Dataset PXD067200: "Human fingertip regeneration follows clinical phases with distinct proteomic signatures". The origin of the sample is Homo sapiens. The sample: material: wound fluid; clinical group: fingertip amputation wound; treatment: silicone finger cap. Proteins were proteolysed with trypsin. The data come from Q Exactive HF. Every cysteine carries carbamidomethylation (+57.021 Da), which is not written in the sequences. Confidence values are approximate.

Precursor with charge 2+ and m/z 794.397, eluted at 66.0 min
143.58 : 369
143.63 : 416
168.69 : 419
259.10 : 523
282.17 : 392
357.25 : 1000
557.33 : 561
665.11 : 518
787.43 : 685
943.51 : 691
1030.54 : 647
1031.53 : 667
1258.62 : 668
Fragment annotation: 357.25 [y3 +PLK], 557.33 [y5 +EA], 787.43 [y7 +TE], 943.51 [y9 +GV], 1030.54 [y10 +S], 259.10 [b3 +SNG]
Possible peptides:
#1 SNGADLSGVTEEAPLK (strong, 90%)
Modified residues: none
Formula: C66H110N18O27
Intensity explained: 54%
Bond coverage: 6 of 15
Protein's organism: Homo sapiens